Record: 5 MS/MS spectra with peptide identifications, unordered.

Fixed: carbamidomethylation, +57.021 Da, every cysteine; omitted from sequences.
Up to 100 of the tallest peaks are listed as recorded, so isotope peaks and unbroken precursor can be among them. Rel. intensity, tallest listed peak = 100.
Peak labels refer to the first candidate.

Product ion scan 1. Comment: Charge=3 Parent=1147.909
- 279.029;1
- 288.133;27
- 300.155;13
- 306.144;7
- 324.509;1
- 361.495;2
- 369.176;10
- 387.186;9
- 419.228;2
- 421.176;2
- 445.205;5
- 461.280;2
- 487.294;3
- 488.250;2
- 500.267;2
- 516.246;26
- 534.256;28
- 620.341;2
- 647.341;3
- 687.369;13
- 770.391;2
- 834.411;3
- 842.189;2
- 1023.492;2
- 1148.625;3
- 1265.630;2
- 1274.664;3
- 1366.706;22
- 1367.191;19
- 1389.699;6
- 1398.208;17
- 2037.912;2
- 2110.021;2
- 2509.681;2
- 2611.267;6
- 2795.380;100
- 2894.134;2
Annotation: y5 (461.280) | y7 +PE (687.369) | y8 +M[Oxidation] (834.411) | y25 (2611.267) | y27 +PS (2795.380) | y27²⁺ (1398.208) | b3 +FSA (306.144) | b4 +I (419.228) | b5 +D (534.256) | b6 +I (647.341) | y27-NH3²⁺ (1389.699) | b3-H2O (288.133) | b5-H2O (516.246) | b13-H2O (1265.630) | int(AID) (300.155) | int(SAID) (387.186)
Rank 1: FSAIDIPSPNSGPVALSVDRNGNLWM[Oxidation]PESAVGK (probable, 90%)
Source protein: Copper resistance protein CopC/CopD (NVIE_014310, A0A060HR63) | Location: 748-780 | Taxon: Nitrososphaera viennensis | Neutral mass: 3440.705 Da

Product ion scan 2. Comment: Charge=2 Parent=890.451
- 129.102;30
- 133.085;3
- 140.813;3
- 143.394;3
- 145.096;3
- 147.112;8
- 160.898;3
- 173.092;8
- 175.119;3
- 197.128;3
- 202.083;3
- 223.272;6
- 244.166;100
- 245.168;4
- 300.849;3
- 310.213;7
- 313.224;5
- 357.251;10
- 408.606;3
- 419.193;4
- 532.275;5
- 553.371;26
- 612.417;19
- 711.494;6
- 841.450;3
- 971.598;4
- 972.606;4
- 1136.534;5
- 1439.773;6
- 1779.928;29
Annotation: y1 +K (147.112) | y2 +P (244.166) | y3 +I (357.251) | y5 +PV (553.371) | y9 (971.598) | b2 +TA (173.092) | y1-H2O (129.102) | a2 (145.096) | int(PV) (197.128) | int(SN) (202.083) | int(LPV) (310.213) | y2 iso1 (245.168) | y9 iso1 (972.606)
Rank 1: TASNSNSM[Oxidation]FTGLPVIPK (probable, 90%)
Source protein: Uncharacterized protein (NVIE_020100, A0A060HRW2) | Location: 88-104 | Taxon: Nitrososphaera viennensis | Neutral mass: 1778.887 Da

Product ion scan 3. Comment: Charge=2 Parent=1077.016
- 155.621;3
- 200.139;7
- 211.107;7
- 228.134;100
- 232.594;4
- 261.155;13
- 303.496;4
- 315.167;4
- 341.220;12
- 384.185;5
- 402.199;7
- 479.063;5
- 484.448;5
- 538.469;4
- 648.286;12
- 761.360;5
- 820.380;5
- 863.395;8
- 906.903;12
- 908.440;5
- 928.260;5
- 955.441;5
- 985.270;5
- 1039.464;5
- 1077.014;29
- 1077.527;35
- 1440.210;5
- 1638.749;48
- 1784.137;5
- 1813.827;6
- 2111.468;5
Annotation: y2 +NK (261.155) | y5 +EEE (648.286) | y6 +L (761.360) | y7 +F (908.440) | y8 +M (1039.464) | y13 (1638.749) | y14²⁺ +S (863.395) | y15²⁺ +S (906.903) | b2 +IN (228.134) | b3 +I (341.220) | b2-NH3 (211.107) | a2 (200.139) | precursor²⁺ (1077.014) | int(NIS) (315.167) | int(NISS) (402.199)
Rank 1: INISSPDQMKMFLEEENK (confident, 99%)
Source protein: Archaeal thermosome (thsA, A0A060HVX6) | Location: 261-278 | Taxon: Nitrososphaera viennensis | Neutral mass: 2152.017 Da

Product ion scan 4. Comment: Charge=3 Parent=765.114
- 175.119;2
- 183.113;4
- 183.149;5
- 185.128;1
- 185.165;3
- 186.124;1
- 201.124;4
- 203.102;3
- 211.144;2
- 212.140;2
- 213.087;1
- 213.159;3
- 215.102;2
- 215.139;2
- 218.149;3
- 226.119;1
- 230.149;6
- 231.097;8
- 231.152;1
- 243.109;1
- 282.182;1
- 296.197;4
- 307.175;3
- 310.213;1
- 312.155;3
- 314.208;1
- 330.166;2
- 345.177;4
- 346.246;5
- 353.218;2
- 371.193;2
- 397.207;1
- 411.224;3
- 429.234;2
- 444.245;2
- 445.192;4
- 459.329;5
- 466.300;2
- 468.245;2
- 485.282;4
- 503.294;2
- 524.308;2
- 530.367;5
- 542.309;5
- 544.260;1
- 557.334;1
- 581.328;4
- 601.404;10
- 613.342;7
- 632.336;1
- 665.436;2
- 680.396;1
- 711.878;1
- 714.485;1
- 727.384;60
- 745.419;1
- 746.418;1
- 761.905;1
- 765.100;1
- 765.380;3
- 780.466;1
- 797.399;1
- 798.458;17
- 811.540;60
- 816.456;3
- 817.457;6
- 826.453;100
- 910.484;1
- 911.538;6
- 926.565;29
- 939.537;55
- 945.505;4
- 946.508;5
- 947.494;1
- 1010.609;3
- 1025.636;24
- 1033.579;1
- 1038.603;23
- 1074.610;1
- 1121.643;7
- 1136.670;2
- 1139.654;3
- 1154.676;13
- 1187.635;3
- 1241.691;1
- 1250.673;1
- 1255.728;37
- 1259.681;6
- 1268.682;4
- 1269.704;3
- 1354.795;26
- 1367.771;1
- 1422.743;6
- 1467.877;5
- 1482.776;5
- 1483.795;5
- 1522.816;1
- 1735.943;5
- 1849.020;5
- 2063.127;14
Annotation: y2 +AK (218.149) | y3 +K (346.246) | y4 +L (459.329) | y5 +A (530.367) | y6 +A (601.404) | y7 +I (714.485) | y8 +P (811.540) | y9 +D (926.565) | y10 +V (1025.636) | y11 +E (1154.676) | y12 +T (1255.728) | y13 +V (1354.795) | y14 +I (1467.877) | b5 (485.282) | b6 +G (542.309) | b7 +A (613.342) | b7²⁺ (307.175) | b8 +N (727.384) | b9 +V (826.453) | b10 +I (939.537) | b11 +V (1038.603) | b12 +T (1139.654) | b14 +EV (1367.771) | y2-NH3 (201.124) | y11-H2O (1136.670) | b12-H2O (1121.643) | b13-H2O (1250.673) | a9 (798.458) | a10 (911.538) | a11 (1010.609) | int(PI-CO) (183.149) | int(IA) (185.128) | int(VI-CO) (185.165) | int(TE-CO) (203.102) | int(PI) (211.144) | int(DP) (213.087) | int(VI) (213.159) | int(VD) (215.102) | int(TE) (231.097) | int(GAN) (243.109) | int(PIA) (282.182) | int(IVT-H2O) (296.197) | int(VDP) (312.155) | int(IVT) (314.208) | int(VTE) (330.166) | int(PIAA) (353.218) | int(DPIA) (397.207) | int(VTEV) (429.234) | int(TEVD) (445.192) | int(PIAAL) (466.300)
Rank 1: RASGLGANVIVTEVDPIAALKAK (confident, 99%)
Source protein: Adenosylhomocysteinase (ahcY1, A0A060HIF9) | Location: 238-260 | Taxon: Nitrososphaera viennensis | Neutral mass: 2292.320 Da

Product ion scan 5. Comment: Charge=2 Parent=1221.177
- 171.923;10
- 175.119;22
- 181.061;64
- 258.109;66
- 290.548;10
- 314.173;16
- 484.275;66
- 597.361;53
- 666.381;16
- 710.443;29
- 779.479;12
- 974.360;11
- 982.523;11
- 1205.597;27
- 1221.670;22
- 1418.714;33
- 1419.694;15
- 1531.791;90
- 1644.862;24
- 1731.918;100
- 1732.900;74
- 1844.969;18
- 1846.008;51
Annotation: y1 +R (175.119) | y10 (1205.597) | y12 +NV (1418.714) | y13 +I (1531.791) | y14 +I (1644.862) | y15 +S (1731.918) | y16 +L (1844.969) | b5 (484.275) | b6 +L (597.361) | b7 +L (710.443) | int(LEA) (314.173)
Rank 1: AVLEALLSIINVNVDMSNLEKR (probable, 90%)
Source protein: Putative 3-isopropylmalate dehydratase (NVIE_009730, A0A060HNQ9) | Location: 188-209 | Taxon: Nitrososphaera viennensis | Neutral mass: 2440.339 Da

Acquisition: organism=Nitrososphaera viennensis EN76. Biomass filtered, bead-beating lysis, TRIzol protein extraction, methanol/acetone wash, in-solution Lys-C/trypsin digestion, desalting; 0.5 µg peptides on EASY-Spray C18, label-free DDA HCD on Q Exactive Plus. Peptides were generated by digestion with trypsin. MS instrument: Q Exactive Plus. Where isotope peaks gave a fragment's charge, it was converted to its singly charged m/z.